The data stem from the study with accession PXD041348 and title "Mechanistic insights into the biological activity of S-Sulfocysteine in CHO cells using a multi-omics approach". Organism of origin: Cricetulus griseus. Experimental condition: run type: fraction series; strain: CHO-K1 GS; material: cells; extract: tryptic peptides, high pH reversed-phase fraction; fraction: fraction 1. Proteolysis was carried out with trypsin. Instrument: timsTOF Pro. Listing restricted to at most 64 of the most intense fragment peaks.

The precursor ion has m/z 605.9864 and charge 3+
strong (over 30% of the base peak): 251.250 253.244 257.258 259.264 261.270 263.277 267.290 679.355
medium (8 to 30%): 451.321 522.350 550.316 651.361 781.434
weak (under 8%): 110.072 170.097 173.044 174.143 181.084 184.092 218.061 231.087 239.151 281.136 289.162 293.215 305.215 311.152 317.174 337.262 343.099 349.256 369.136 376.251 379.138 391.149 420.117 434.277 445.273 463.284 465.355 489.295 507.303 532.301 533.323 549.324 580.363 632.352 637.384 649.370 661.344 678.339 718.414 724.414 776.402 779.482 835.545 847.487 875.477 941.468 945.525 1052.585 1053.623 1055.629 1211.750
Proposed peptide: [+304.2071]-ASSEPVC[+57.0215]GSDAK[+304.2071]
Conf.: high, 99%
Alternative assignments: -
Modified residues: a TMTpro tag on the N-terminus, carbamidomethylation on C7 and a TMTpro tag on K12; Formula: C63[13C]14H128N16[15N]4O27S; Error: +2.4 ppm; Cleavages seen: 11 of 11; Protein: Serine protease HTRA1 (Htra1, A0A8C2MY60); Cleavage: one end was not made by the enzyme; Order not shown by the fragments: none
Peak labels:
305.22	tag ion
376.25	b1
445.27	b2-H2O
451.32	y1
463.28	b2
522.35	y2
532.30	b3-H2O
550.32	b3
637.38	y3
651.36	a4
661.34	b4-H2O
679.36	b4
724.41	y4
776.40	b5
781.43	y5
847.49	a6
875.48	b6
941.47	y6